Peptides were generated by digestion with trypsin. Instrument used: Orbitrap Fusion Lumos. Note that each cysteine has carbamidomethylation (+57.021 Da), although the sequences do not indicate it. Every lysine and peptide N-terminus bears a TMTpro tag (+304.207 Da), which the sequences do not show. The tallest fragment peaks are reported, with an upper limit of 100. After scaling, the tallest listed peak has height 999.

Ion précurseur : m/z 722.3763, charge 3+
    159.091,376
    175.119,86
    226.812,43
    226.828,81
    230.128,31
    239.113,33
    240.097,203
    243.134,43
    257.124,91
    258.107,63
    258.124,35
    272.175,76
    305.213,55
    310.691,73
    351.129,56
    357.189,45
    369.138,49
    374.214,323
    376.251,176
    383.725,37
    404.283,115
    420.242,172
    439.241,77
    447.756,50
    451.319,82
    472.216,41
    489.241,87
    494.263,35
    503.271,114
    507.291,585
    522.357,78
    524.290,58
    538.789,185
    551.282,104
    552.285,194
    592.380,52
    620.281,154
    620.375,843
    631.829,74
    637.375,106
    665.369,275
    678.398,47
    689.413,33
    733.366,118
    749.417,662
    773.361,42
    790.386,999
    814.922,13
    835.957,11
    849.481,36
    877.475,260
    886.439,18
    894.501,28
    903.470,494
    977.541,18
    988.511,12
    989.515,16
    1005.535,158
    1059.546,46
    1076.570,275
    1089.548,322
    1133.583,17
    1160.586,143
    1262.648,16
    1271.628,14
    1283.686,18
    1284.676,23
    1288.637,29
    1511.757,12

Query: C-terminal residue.
R = arginine.

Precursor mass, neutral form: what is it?
The value is 2164.107 Da, the product of (m/z − 1.00728) and 3.

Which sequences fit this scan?
AMLEQQAWIGLMDQAR (confidence 99%)

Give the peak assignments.
175.119 [y1+], 374.214 [y3+], 489.241 [y4+], 620.281 [y5+], 733.366 [y6+], 790.386 [y7+], 903.470 [y8+], 1089.548 [y9+], 1160.586 [y10+], 1288.637 [y11+], 376.251 [b1+], 507.291 [b2+], 620.375 [b3+], 749.417 [b4+], 877.475 [b5+], 1005.535 [b6+], 1076.570 [b7+], 1262.648 [b8+], 357.189 [y3-NH3+], 472.216 [y4-NH3+], 773.361 [y7-NH3+], 886.439 [y8-NH3+], 1271.628 [y11-NH3+], 988.511 [b6-NH3+], 1059.546 [b7-NH3+], 592.380 [a3+], 849.481 [a5+], 977.541 [a6+], 230.128 [internal-AW-CO], 240.097 [internal-EQ-H2O], 243.134 [internal-LE], 257.124 [internal-QQ], 258.107 [internal-EQ], 258.124 [internal-AW], 159.091 [imm. W], 305.213 [intact tag]